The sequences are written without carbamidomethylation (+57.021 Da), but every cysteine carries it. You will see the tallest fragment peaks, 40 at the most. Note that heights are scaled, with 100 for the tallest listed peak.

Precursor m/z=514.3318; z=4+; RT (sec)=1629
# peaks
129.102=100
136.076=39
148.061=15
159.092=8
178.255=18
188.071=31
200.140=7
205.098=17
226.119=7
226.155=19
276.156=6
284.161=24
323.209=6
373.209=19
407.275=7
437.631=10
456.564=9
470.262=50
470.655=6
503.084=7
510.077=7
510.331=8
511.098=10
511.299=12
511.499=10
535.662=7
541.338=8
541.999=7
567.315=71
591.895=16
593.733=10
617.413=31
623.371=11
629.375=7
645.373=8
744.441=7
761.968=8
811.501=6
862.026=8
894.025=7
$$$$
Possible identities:
1) KRKGKSKAKAVKVAKGLAW (confidence 0.90)
Modified residues: none
Calculated mass: 2053.3000 Da
Precursor mass error: -0.9 ppm
Explained intensity: 20%
Source protein: Protein LLP homolog (LLPH, Q9BRT6)
Organism: Homo sapiens
Precursor neutral mass: 2053.298 Da
Order taken from the database: K1-K7, A8-V11, A14-L17
Peak assignments: 159.092 is W immonium, 205.098 is y1, 407.275 is b7^2+, 437.631 is b12^3+, 470.655 is b13^3+, 510.077 is precursor-NH3^4+, 510.331 is precursor-NH3^4+ isotope, 591.895 is b11^2+, 593.733 is b17^3+, 617.413 is b18^3+, 645.373 is y6, 744.441 is y7

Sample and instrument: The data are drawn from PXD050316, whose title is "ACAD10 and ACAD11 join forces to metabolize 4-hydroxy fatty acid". Sample species: Homo sapiens. Sample conditions: material: cell lysate affinity pull-down; extract: anti-HA pull-down. Enzyme used for proteolysis: Glu-C. Instrument: Orbitrap Fusion Lumos (fragmentation by HCD).